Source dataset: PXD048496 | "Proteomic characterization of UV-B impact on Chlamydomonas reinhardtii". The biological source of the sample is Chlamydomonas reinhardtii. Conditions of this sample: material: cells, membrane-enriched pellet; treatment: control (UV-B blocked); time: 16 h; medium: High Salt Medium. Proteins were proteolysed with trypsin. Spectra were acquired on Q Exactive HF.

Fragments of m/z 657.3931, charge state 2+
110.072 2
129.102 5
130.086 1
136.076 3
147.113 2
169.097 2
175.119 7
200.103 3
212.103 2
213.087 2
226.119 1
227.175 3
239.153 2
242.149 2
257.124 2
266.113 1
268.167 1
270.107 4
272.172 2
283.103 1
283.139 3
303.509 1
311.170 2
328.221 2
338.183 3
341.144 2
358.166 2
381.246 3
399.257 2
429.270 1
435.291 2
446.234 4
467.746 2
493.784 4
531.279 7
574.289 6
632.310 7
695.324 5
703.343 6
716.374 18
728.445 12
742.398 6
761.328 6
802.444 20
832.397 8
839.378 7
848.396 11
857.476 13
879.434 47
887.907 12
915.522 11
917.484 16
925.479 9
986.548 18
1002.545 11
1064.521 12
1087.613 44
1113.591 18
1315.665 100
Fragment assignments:
147.113	y1 +K
802.444	y7
915.522	y8 +I
986.548	y9 +A
493.784	y9^2+
1087.613	y10 +T
227.175	b2 +LL
328.221	b3 +T
399.257	b4 +A
129.102	y1-18
130.086	y1-17
381.246	b4-18
Assignment: LLTAINDKVQAK
Certainty: probable, 90%
Modified residues: none
Monoisotopic mass: 1312.7715 Da
Cleavages seen: 5 of 11
Source protein: shikimate kinase (CHLRE_10g436350v5, A0A2K3DA77)
Order not shown by the fragments: N6-A11